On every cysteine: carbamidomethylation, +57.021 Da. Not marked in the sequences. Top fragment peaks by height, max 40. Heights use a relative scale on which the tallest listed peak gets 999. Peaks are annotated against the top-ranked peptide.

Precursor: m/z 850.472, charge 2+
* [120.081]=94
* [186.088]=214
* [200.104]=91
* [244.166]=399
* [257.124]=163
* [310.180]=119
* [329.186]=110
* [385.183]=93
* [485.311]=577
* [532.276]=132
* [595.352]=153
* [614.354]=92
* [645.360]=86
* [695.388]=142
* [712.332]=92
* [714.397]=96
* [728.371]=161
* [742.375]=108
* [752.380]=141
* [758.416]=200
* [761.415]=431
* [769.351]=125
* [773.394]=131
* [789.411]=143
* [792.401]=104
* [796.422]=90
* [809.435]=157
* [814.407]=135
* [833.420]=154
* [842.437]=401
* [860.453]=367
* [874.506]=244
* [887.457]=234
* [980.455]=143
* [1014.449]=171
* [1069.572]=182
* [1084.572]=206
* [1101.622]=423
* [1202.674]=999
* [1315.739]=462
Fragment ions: 244.17 = y2 +PK, 485.31 = y5 +AAV, 614.35 = y6 +E, 761.42 = y7 +F, 874.51 = y8 +L, 1101.62 = y10 +NL, 1202.67 = y11 +T, 1315.74 = y12 +I, 186.09 = b2 +GQ, 257.12 = b3 +A, 385.18 = b4 +Q, 1069.57 = b10-NH3, 200.10 = int. QA, 120.08 = immonium F
Possible peptides:
* GQAQITNLLFEAAVPK: very strong
Chemical formula: C77H126N20O23
Monoisotopic mass: 1698.9305 Da
Backbone bonds with an ion: 10 of 15
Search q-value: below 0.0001

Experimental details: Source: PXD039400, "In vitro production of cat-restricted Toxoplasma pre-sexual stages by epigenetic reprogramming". Organisms in this study: Homo sapiens and Toxoplasma gondii RH. Conditions of this sample: strain: RH AP2XII-1 mAID / AP2XI-2 mAID; material: infected human foreskin fibroblast cells; genotype: AP2XII-1 and AP2XI-2 conditional double knockdown (auxin-inducible degron); treatment: indole-3-acetic acid (AP2 depletion); time: 48 h; medium: DMEM with 10% fetal bovine serum. Digestion enzyme: trypsin. Instrument of acquisition: Q Exactive HF.